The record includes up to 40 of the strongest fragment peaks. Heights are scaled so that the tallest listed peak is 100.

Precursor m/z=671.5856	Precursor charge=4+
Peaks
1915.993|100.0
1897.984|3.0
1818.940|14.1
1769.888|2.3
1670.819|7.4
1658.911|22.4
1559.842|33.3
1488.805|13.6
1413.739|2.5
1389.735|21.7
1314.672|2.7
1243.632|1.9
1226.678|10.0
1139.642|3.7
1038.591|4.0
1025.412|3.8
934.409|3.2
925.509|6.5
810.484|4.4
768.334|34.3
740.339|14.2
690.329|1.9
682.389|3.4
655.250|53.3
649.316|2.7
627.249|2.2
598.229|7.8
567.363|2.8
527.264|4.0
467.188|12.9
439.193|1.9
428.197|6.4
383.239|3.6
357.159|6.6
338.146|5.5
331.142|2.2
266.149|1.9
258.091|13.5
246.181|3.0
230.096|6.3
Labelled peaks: 230.096 int. PC[Carbamidomethyl]-CO; 246.181 y2; 258.091 int. PC[Carbamidomethyl]; 331.142 int. C[Carbamidomethyl]VA; 338.146 b3; 357.159 int. PC[Carbamidomethyl]V; 383.239 y3; 428.197 int. GIPC[Carbamidomethyl]; 439.193 a4; 467.188 b4; 527.264 int. PC[Carbamidomethyl]VAV; 567.363 y5; 598.229 b5; 655.250 b6; 682.389 y6; 690.329 int. PC[Carbamidomethyl]VAVY; 740.339 a7; 768.334 b7; 810.484 y7; 925.509 y8; 1025.412 b9; 1038.591 y9; 1139.642 y10; 1226.678 y11; 1389.735 y12; 1488.805 y13; 1559.842 y14; 1658.911 y15; 1818.940 y16; 1897.984 y17-H2O; 1915.993 y17
Top candidate: [Formyl]-TAHEMGIPC[Carbamidomethyl]VAVYSTIDKDALHVK [85%]
PTMs: formylation on the N-terminus and carbamidomethylation on C9; Calculated monoisotopic mass: 2682.3146 Da; Error: -0.5 ppm; Share of listed intensity explained: 94%; Bonds covered: 19 of 23; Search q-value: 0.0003; Observed mass: 2682.313 Da

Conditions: The biological material was derived from Arabidopsis thaliana. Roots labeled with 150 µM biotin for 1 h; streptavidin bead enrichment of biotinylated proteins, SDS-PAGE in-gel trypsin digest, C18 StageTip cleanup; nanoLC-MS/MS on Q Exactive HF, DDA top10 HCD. Sample details: strain: Col-0; material: root; treatment: biotin 150 µM, 1 h; extract: streptavidin pull-down of biotinylated proteins. The enzyme used for digestion was trypsin. Instrument = Q Exactive HF. Multiply charged fragments may be listed at their singly charged m/z, since the data were charge-deconvoluted.